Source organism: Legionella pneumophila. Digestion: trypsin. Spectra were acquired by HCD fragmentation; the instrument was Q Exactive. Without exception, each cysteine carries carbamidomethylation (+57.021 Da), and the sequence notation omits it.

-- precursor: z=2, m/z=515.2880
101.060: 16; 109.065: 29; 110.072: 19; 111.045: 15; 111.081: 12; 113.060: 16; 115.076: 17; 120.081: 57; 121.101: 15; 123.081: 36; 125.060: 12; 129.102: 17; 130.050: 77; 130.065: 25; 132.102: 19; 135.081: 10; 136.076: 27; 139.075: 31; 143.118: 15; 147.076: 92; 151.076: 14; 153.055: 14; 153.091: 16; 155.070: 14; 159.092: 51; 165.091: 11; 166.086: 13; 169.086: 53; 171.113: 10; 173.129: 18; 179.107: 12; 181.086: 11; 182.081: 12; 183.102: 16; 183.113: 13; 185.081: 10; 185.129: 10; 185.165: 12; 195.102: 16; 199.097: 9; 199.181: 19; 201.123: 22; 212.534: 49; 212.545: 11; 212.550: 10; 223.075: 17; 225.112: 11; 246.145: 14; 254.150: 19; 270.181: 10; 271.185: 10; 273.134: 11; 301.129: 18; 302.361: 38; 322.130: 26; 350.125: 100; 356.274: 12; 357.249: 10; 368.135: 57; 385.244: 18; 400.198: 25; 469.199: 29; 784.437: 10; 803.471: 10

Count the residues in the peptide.
The peptide is 9 residues long.

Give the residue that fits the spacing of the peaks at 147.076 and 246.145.
The gap is 99.069, which matches valine (V), residue mass 99.068.

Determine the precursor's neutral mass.
1028.561 Da, where the mass equals 2 times (m/z − 1.00728).

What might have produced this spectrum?
VTALVNWVQ, probability 90%

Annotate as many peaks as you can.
{"y1+": 147.076, "y2+": 246.145, "b2+": 201.123, "b4+": 385.244, "b7+": 784.437, "y1-NH3+": 130.050, "b2-H2O+": 183.113, "b3-H2O+": 254.150, "a2+": 173.129, "a4+": 357.249, "int VNW": 400.198, "imm. W": 159.092}

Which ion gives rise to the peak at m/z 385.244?
m/z 385.244 is assigned as b4+, that is, the first 4 residues (VTAL), charge 1+.

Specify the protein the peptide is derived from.
Chymotrypsinogen A (P00766, Bos taurus), residues 231 to 239.